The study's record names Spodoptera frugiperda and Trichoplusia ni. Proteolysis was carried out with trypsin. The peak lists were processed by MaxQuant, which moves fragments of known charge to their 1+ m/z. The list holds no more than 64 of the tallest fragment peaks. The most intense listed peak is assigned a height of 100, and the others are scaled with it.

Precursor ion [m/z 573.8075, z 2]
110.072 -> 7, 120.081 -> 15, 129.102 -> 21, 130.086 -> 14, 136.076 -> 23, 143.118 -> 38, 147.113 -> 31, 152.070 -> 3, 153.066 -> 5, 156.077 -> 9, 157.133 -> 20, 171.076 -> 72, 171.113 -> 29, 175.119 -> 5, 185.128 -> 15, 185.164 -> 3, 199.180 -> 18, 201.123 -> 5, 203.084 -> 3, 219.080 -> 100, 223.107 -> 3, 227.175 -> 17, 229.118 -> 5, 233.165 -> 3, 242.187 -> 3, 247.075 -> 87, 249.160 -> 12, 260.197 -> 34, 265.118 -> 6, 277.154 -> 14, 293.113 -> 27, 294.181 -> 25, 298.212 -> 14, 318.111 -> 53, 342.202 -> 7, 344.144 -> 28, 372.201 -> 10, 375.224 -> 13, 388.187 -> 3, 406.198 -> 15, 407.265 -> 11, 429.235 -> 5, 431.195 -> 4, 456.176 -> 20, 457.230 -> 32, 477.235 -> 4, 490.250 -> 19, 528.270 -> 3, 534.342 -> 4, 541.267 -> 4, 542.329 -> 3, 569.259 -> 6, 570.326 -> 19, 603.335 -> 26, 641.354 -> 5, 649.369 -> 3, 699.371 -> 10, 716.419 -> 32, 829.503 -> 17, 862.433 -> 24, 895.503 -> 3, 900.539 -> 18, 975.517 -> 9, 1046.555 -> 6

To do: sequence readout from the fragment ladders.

The precursor appears at m/z 573.8075 with charge 2+; its neutral mass is 1145.600 Da.

Beginning at water plus a proton (19.018), read the y ions from the C-terminus:
y1 147.113: +128.095 = K
y2 260.197: +113.084 = L/I
y3 375.224: +115.027 = D
y4 490.250: +115.026 = D
y5 603.335: +113.085 = L/I
y6 716.419: +113.084 = L/I
y7 829.503: +113.084 = L/I
y8 900.539: +71.036 = A
End of the y ladder to MH+: 246.07 = tentatively D + M, order unknown

b ions in order from the N-terminus, measured from a proton (1.007):
b2 247.075: +246.068 = tentatively D + M, order unknown
b3 318.111: +71.036 = A
b4 431.195: +113.084 = L/I

The steps fix [gap 246.068]ALLLDDLK, where a mass stands for residues that they leave open. L = Leu or Ile.

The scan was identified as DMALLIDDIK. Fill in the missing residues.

246.068 = DM (calculated 246.067)
Whole peptide: calculated 1145.600 Da, measured 1145.600.

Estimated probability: 99%
Interpreted peaks: 129.102 = y1-H2O; 130.086 = y1-NH3; 147.113 = y1; 157.133 = AL-CO internal; 185.128 = AL internal; 199.180 = LL-CO internal; 201.123 = ID-CO internal; 203.084 = MA internal; 219.080 = a2; 227.175 = LL internal; 229.118 = ID internal; 242.187 = y2-H2O; 247.075 = b2; 260.197 = y2; 298.212 = ALL internal; 318.111 = b3; 342.202 = LID internal; 344.144 = IDD internal; 375.224 = y3; 431.195 = b4; 457.230 = LIDD internal; 490.250 = y4; 603.335 = y5; 716.419 = y6; 829.503 = y7; 900.539 = y8